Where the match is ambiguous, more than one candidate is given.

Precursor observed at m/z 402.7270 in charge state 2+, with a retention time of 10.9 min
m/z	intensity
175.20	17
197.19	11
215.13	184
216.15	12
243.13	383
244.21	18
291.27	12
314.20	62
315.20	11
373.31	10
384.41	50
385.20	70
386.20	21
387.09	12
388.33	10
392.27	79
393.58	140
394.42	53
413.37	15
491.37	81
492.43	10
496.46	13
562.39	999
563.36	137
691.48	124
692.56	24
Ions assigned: 291.27 is y3 +SGK, 392.27 is y4 +T, 491.37 is y5 +V, 562.39 is y6 +A, 691.48 is y7 +E, 243.13 is b2 +IE, 314.20 is b3 +A, 215.13 is a2, 393.58 is precursor-H2O^2, 492.43 is y5+i, 563.36 is y6+i, 692.56 is y7+i
Putative peptide: IEAVTSGK (near certain)
Theoretical neutral mass: 803.4389 Da; Observed mass: 803.439 Da; Order not shown by the fragments: S6-K8

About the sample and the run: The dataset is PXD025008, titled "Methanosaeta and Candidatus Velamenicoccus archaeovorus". Experimental condition: run type: fraction series; organism: Methanosaeta and Candidatus Velamenicoccus archaeovorus (enrichment culture); material: cells; medium: methanogenic medium with limonene as carbon source; extract: 10 000 S pellet (10kS cells); fraction: gel slice 02. Enzymatic digestion was performed using trypsin. Measured on LTQ Orbitrap Velos (CID). Fragment tolerance: 0.5 m/z.